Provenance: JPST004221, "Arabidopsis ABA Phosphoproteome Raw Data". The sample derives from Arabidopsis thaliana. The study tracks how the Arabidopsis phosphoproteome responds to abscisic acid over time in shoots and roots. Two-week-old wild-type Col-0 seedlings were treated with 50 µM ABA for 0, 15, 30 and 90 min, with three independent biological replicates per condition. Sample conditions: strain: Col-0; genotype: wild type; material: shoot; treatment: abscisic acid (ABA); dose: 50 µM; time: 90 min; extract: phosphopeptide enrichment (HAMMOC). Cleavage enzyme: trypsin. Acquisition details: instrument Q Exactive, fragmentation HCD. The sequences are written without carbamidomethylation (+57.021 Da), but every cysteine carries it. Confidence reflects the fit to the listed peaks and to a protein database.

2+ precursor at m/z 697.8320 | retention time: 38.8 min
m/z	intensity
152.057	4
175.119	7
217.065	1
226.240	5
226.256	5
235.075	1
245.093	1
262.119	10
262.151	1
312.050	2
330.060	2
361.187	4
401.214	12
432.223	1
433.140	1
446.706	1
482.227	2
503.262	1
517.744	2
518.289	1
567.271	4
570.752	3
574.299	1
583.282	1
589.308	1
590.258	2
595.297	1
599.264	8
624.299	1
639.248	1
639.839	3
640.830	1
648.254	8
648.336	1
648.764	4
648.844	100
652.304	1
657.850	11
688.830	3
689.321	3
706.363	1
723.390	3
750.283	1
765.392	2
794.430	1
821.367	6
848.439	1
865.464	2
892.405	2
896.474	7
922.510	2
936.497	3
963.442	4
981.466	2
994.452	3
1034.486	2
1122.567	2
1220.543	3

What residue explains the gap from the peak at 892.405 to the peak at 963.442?
The gap is 71.037, which matches alanine (A), residue mass 71.037.

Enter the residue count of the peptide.
12 residues long.

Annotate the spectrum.
y1 +R at 175.119; y3 +PE at 401.214; y6 +PRS[Phospho] at 821.367; y7 +A at 892.405; y7++ at 446.706; y8 +A at 963.442; y8++ at 482.227; y9 +A at 1034.486; y9++ at 517.744; y10++ +V at 567.271; y11++ +N at 624.299; b2 +FN at 262.119; b3 +V at 361.187; b4 +A at 432.223; b5 +A at 503.262; b6 +A at 574.299; b9 +PRS[Phospho] at 994.452; b11 +PE at 1220.543; y6-H3PO4 at 723.390; y7-H3PO4 at 794.430; y8-H3PO4 at 865.464; y9-H3PO4 at 936.497; y10-H3PO4++ at 518.289; b2-NH3 at 245.093; b9-H3PO4 at 896.474; b11-H3PO4 at 1122.567; precursor-H3PO4++ at 648.844; precursor-H2O++ at 688.830; precursor-NH3++ at 689.321

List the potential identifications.
FNVAAAPRS[Phospho]PER
Probability correct: 0.99
Not ruled out: none in contention

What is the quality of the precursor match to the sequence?
We calculate m/z 697.8325, so the error is -0.7 ppm.

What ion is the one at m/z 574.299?
m/z: 574.299 | Ion: b6 | Description: the first 6 residues (FNVAAA), charge 1+

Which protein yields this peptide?
Mitogen-activated protein kinase kinase kinase 3 (MAPKKK3, F4HRJ4), residues 126 to 137 (other genes whose proteins hold it: 4).

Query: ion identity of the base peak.
The signal at m/z 648.844 corresponds to precursor-H3PO4++, namely the whole peptide after loss of phosphoric acid.